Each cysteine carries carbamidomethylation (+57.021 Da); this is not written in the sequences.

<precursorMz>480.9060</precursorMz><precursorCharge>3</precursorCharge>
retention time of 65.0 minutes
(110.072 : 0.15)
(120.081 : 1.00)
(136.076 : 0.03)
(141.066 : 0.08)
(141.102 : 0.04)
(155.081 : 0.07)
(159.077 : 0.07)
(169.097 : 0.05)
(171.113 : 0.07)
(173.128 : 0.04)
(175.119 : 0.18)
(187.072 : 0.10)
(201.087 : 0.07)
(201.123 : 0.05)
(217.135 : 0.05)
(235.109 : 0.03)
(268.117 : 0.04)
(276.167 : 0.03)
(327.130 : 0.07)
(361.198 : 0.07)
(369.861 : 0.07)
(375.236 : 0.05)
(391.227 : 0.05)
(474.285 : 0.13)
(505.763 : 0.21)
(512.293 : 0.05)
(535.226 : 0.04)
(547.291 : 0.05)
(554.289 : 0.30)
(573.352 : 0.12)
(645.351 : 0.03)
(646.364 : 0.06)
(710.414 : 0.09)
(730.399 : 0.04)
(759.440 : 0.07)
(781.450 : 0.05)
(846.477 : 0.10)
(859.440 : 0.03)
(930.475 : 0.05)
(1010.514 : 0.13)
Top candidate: ADFPGGDAHVLWR [99%]
PTMs: none | Theoretical neutral mass: 1439.6946 Da | Precursor mass error: +1.1 ppm | Matched intensity: 72% | Bond coverage: 9 of 12
Peak identities:
(110.072 : 0.15) = imm(H)
(120.081 : 1.00) = imm(F)
(136.076 : 0.03) = n/a
(141.066 : 0.08) = n/a
(141.102 : 0.04) = n/a
(155.081 : 0.07) = int(PG)
(159.077 : 0.07) = a2
(169.097 : 0.05) = n/a
(171.113 : 0.07) = n/a
(173.128 : 0.04) = n/a
(175.119 : 0.18) = y1
(187.072 : 0.10) = b2
(201.087 : 0.07) = n/a
(201.123 : 0.05) = n/a
(217.135 : 0.05) = n/a
(235.109 : 0.03) = n/a
(268.117 : 0.04) = n/a
(276.167 : 0.03) = n/a
(327.130 : 0.07) = int(PGGD)
(361.198 : 0.07) = y2
(369.861 : 0.07) = y10+++
(375.236 : 0.05) = n/a
(391.227 : 0.05) = y6++
(474.285 : 0.13) = y3
(505.763 : 0.21) = y9++
(512.293 : 0.05) = n/a
(535.226 : 0.04) = int(PGGDAH)
(547.291 : 0.05) = n/a
(554.289 : 0.30) = y10++
(573.352 : 0.12) = y4
(645.351 : 0.03) = n/a
(646.364 : 0.06) = n/a
(710.414 : 0.09) = y5
(730.399 : 0.04) = n/a
(759.440 : 0.07) = n/a
(781.450 : 0.05) = y6
(846.477 : 0.10) = n/a
(859.440 : 0.03) = n/a
(930.475 : 0.05) = n/a
(1010.514 : 0.13) = y9
Probable co-eluting peptide: TPAELAEAFHVTR (3+, m/z 481.25): y2 276.17, y3 375.24, y4 512.29, y6 730.40, y7 859.44, y8 930.48

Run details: The sample is from Paracoccus denitrificans PD1222. The study asks how marine Proteobacteria assimilate glyoxylate derived from glycolate, and proposes the β-hydroxyaspartate cycle. The proteome of Paracoccus denitrificans grown on glycolate was compared with growth on succinate, with four replicate cultures per carbon source. The sample: strain: PD1222; material: cells; time: mid-exponential phase; extract: SDS lysate, tryptic peptides (SP3). Protein digestion was performed with trypsin. Instrument = Q Exactive.